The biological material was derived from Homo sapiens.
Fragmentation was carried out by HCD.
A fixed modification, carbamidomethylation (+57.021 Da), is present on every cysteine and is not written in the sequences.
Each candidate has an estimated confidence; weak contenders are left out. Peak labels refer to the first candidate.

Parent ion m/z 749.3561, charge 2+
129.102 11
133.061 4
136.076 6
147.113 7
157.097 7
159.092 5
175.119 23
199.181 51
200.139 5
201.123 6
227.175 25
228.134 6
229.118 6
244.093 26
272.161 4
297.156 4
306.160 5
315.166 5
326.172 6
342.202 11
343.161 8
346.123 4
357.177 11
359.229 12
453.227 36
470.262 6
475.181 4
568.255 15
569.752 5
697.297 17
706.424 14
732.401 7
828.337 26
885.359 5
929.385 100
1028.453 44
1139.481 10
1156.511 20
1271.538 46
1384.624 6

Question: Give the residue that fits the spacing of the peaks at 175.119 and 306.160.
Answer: The residue matching the gap of 131.041 is methionine (M), residue mass 131.040.

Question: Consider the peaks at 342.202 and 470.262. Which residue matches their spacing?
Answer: Spacing 128.060 -> glutamine (Q), residue mass 128.059.

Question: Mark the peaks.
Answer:
mz,ion
175.119,y1
306.160,y2
453.227,y3
568.255,y4
697.297,y5
828.337,y6
929.385,y7
1028.453,y8
1156.511,y9
1271.538,y10
1384.624,y11
227.175,b2
342.202,b3
470.262,b4
1139.481,y9-NH3
569.752,y9-H2O++
199.181,a2
200.139,internal QV-CO
201.123,internal VT
228.134,internal QV
229.118,internal LD
244.093,internal DQ
343.161,internal DQV
357.177,internal LDQ

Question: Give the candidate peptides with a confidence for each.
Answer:
1) LLDQVTMEDFMR, 99%

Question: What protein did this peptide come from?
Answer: Unconventional myosin-Ig (MYO1G, B0I1T2), residues 16 to 27.

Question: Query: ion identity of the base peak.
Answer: At m/z 929.385: y7, corresponding to the last 7 residues (TMEDFMR), charge 1+.

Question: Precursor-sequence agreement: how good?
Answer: Error in ppm: -1.8 (calculated m/z 749.3574).

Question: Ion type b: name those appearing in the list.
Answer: b2, b3 and b4.